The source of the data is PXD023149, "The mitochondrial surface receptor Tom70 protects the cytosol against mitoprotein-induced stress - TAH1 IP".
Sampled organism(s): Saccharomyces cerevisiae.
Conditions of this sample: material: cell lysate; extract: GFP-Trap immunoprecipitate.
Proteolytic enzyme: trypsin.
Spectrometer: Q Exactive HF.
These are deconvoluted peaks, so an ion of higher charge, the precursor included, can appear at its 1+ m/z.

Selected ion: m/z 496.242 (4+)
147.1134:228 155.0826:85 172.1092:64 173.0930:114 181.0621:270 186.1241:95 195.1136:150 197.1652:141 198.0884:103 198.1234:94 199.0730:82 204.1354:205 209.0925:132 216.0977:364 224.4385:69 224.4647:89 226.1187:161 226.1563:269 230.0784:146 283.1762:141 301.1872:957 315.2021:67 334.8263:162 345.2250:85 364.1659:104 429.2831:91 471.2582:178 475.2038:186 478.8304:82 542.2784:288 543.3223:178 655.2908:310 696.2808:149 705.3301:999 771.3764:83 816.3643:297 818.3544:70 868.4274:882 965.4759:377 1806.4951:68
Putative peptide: SQYSRPSNPPPSSAHQNK
Chance of being right: 0.90
PTMs: none; Calculated monoisotopic mass: 1980.9402 Da; Intensity explained: 26%; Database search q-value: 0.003; Observed mass: 1980.939 Da; Residues the ladder does not order: S1-Q2, Y3-P9, S12-H15, Q16-N17
Explained peaks: y1+ 147.1134; y3++ 195.1136; b2-H2O+ 198.0884; b2-NH3+ 199.0730; b2+ 216.0977; y7+ 771.3764; y8+ 868.4274; y9+ 965.4759